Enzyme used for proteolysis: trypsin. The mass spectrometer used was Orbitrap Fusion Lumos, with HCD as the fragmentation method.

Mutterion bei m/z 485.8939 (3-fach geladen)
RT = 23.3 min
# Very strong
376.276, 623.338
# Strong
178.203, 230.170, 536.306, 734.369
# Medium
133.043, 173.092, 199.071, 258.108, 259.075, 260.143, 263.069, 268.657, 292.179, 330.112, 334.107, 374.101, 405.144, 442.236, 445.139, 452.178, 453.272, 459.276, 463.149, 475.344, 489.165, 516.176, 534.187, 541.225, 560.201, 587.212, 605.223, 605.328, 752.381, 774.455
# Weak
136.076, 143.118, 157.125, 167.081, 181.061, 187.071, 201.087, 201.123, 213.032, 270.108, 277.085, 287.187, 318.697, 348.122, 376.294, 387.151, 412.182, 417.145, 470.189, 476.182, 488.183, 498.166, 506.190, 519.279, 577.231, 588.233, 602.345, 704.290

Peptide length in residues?
Length: 11 residues.

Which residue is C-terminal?
That is lysine (K).

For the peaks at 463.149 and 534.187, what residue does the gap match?
The step is 71.038; alanine (A) has residue mass 71.037 and matches it.

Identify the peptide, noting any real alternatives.
AEM(ox)DAAVESC(cam)K(tmt) - 0.99

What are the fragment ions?
y1+ (376.276); y2+ (536.306); y2++ (268.657); y3+ (623.338); y4+ (752.381); b2+ (201.087); b3+ (348.122); b4+ (463.149); b5+ (534.187); b6+ (605.223); b7+ (704.290); y2-NH3+ (519.279); y2-NH3++ (260.143); y3-H2O+ (605.328); y4-H2O+ (734.369); b3-H2O+ (330.112); b4-H2O+ (445.139); b5-CH4SO+ (470.189); b5-H2O+ (516.176); b6-CH4SO+ (541.225); b6-H2O+ (587.212); a2+ (173.092); a5+ (506.190); a6+ (577.231); internal DA (187.071); internal DAA (258.108); internal EM(ox)-H2O (259.075); internal M(ox)D (263.069); internal EM(ox) (277.085); internal M(ox)DA (334.107); internal M(ox)DAA (405.144); internal VESC(cam) (476.182); immonium C(cam) (133.043); cleaved tag (230.170)

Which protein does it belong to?
Methylmalonate-semialdehyde/malonate-semialdehyde dehydrogenase [acylating], mitochondrial (Aldh6a1, Q9EQ20), residues 77 to 87.